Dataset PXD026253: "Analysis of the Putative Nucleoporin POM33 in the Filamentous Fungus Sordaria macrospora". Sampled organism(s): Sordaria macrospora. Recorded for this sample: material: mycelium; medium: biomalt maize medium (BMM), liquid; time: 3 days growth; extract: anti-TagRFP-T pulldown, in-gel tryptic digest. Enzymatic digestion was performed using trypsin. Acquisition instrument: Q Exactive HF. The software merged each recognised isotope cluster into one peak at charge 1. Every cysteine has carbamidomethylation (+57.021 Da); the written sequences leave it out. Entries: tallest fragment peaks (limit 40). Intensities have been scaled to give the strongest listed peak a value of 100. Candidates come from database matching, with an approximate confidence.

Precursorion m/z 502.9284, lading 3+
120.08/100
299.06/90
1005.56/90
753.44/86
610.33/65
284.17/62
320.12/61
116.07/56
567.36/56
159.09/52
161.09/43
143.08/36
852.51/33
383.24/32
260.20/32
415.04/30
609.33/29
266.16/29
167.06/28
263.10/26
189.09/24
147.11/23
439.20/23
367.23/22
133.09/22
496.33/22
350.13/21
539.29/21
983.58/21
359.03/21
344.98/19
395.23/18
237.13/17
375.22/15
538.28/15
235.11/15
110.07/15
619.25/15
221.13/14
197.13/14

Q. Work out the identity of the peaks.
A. 147.11 -> y1 +K, 284.17 -> y2 +H, 383.24 -> y3 +V, 496.33 -> y4 +I, 567.36 -> y5 +A, 753.44 -> y6 +W, 852.51 -> y7 +V, 189.09 -> b2 +ST, 266.16 -> y2-H2O, 161.09 -> a2, 320.12 -> internal FDG, 110.07 -> immonium H, 120.08 -> immonium F, 159.09 -> immonium W

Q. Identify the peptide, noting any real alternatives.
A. STFDGFVWAIVHK, probability 99%

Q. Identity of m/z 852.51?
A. The peak at m/z 852.51 is y7: the last 7 residues (VWAIVHK), charge 1+.

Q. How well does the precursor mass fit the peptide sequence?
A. Theoretical m/z 502.9295; mass error -2.2 ppm.